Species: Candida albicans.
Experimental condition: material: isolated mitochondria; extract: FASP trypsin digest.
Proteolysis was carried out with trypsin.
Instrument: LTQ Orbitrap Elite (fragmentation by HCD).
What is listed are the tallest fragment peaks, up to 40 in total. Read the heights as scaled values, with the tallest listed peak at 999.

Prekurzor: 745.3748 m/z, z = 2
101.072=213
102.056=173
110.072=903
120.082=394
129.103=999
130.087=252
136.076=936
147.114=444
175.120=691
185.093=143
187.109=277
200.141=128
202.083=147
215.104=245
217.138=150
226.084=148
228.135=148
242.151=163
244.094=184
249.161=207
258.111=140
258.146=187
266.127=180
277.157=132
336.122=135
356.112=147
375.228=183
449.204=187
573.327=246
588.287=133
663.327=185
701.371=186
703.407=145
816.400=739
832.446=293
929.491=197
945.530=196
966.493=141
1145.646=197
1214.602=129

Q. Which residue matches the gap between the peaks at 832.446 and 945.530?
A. The match is leucine or isoleucine (L/I): gap 113.084, residue mass 113.084.

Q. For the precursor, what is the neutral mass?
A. Result 1488.735 Da; calc: (m/z − 1.00728) × 2.

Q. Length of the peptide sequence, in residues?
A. The peptide has 13 residues.

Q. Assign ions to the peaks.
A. 147.114 (y(1) +K), 375.228 (y(3) +VE), 703.407 (y(6) +QSI), 832.446 (y(7) +E), 945.530 (y(8) +L), 215.104 (b(2) +VD), 1214.602 (b(11)), 129.103 (y(1)-H2O), 130.087 (y(1)-NH3), 258.146 (y(2)-H2O), 187.109 (a(2)), 101.072 (Q immonium), 102.056 (E immonium)

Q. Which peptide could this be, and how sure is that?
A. VDSNELEQSIVEK - confident

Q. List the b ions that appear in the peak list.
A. b2 and b11.

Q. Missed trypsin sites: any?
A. Missed cleavages: none.